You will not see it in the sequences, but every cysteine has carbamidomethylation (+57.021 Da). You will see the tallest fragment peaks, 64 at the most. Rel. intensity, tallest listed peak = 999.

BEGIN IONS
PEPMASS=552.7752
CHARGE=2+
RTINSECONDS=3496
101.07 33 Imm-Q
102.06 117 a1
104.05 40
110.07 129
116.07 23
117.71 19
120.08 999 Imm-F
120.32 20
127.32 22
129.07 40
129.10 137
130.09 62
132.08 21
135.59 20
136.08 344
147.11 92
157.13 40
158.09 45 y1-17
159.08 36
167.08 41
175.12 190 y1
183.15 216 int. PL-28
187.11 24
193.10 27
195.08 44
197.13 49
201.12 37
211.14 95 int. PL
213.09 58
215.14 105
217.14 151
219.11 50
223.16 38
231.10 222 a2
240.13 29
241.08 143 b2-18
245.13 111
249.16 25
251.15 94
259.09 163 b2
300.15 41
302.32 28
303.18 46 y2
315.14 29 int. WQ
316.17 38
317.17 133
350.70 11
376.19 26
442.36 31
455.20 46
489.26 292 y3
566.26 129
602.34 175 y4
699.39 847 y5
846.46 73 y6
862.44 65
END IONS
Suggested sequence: EEFPLWQR
Confidence: confident, 99%
Not ruled out: none close
Modifications: none
Bonds covered: 6 of 7
Protein match: Uncharacterized protein (HMPREF9195_02286, A0AA87NNF5)
Residues whose order the peaks leave open: none

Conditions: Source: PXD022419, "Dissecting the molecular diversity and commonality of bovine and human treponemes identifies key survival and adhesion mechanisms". The peptides result from digestion with trypsin. Run on Q Exactive.